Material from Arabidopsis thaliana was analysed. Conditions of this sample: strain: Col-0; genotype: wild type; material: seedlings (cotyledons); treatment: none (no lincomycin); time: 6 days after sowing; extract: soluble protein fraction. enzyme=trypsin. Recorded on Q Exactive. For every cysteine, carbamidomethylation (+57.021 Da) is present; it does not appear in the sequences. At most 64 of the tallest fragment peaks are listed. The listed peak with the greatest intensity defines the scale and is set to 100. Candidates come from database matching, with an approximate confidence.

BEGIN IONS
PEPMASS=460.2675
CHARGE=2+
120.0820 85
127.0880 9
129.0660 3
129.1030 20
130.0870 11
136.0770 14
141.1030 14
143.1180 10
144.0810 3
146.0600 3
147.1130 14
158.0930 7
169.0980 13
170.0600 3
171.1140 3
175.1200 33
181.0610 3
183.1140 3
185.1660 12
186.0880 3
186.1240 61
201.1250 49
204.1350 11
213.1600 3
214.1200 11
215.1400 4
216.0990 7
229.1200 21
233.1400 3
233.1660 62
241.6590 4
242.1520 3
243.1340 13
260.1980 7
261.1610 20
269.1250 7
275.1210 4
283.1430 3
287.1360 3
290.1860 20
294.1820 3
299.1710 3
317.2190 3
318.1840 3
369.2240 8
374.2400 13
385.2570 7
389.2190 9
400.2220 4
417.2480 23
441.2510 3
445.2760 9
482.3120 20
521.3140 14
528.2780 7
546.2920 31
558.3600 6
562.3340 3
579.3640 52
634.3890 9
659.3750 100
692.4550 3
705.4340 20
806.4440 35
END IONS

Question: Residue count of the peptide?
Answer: It contains 7 residues.

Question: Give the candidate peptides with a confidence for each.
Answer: LFLEIER
Reliability: 90%

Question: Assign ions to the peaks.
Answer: 659.3750 (y5), 120.0820 (immonium F), 233.1660 (a2), 806.4440 (y6), 175.1200 (y1), 546.2920 (y4), 417.2480 (y3), 261.1610 (b2), 243.1340 (int(LE)), 528.2780 (y4-H2O), 158.0930 (y1-NH3), 400.2220 (y3-NH3), 215.1400 (int(LE-CO)), 287.1360 (y2-NH3)

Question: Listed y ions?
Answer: y1, y3, y4, y5 and y6.

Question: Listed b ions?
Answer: b2.

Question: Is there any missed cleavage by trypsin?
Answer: Missed sites: 0.

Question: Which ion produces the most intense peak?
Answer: What appears at m/z 659.3750 is y5, namely the last 5 residues (LEIER), charge 1+.